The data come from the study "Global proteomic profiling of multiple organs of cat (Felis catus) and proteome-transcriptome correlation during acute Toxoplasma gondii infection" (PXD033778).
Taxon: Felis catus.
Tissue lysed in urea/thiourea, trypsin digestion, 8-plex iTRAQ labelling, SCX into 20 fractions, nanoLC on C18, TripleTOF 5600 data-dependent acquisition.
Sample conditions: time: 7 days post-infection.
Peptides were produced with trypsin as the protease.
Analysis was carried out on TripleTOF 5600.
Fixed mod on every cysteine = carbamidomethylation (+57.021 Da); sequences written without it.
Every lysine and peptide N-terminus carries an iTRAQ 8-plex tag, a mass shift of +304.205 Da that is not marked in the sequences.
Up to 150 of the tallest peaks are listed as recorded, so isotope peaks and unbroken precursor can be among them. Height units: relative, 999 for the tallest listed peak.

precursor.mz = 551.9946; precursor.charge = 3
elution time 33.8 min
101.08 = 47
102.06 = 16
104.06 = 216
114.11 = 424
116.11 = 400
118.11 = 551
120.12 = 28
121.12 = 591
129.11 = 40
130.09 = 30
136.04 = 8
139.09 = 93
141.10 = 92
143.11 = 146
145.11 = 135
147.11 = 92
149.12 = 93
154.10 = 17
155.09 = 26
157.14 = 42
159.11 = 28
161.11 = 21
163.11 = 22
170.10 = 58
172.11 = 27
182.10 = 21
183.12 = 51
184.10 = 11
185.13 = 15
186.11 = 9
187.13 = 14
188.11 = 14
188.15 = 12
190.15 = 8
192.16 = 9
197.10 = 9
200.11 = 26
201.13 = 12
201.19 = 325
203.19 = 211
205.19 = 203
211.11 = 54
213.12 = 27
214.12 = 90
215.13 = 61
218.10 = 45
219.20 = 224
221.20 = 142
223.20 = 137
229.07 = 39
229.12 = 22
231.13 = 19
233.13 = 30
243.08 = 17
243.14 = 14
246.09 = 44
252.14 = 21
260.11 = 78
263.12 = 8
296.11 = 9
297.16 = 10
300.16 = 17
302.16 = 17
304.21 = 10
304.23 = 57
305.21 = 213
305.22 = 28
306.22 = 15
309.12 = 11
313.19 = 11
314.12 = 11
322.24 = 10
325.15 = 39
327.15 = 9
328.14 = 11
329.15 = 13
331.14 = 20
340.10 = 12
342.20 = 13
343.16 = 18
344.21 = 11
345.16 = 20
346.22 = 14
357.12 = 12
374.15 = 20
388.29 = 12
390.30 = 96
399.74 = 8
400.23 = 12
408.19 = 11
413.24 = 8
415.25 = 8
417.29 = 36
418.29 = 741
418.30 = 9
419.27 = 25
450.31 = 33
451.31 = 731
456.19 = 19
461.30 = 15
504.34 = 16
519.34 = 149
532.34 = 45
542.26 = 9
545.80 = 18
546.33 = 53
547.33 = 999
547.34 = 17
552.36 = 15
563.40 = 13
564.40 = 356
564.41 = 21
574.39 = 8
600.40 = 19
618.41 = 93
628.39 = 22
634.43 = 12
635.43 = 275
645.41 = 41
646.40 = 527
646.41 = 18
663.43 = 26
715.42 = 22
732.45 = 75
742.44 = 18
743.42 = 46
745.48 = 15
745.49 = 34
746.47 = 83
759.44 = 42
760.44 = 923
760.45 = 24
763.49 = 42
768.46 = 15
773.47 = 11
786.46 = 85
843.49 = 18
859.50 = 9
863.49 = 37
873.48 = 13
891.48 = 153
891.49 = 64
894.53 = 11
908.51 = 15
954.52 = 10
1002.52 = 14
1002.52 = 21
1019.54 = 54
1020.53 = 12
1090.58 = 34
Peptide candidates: {"LEVNMQALK": "99%"}
Chemical formula: C59[13C]14H128N18[15N]2O20S; Calculated mass: 1652.9745 Da; Mass error: -7.6 ppm; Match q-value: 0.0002; Observed mass: 1652.962 Da; Order taken from the database: none
Peak annotations: {"451.31": "y1", "564.40": "y2", "635.43": "y3", "763.49": "y4", "894.53": "y5", "418.29": "b1", "547.33": "b2", "646.40": "b3", "760.44": "b4", "891.49": "b5", "1019.54": "b6", "1090.58": "b7", "745.48": "y4-H2O", "746.47": "y4-NH3", "628.39": "b3-H2O", "742.44": "b4-H2O", "743.42": "b4-NH3", "873.48": "b5-H2O", "1002.52": "b6-NH3", "390.30": "a1", "519.34": "a2", "618.41": "a3", "732.45": "a4", "863.49": "a5", "185.13": "AL internal", "305.21": "intact tag", "114.11": "reporter", "116.11": "reporter", "118.11": "reporter", "306.22": "intact tag+i"}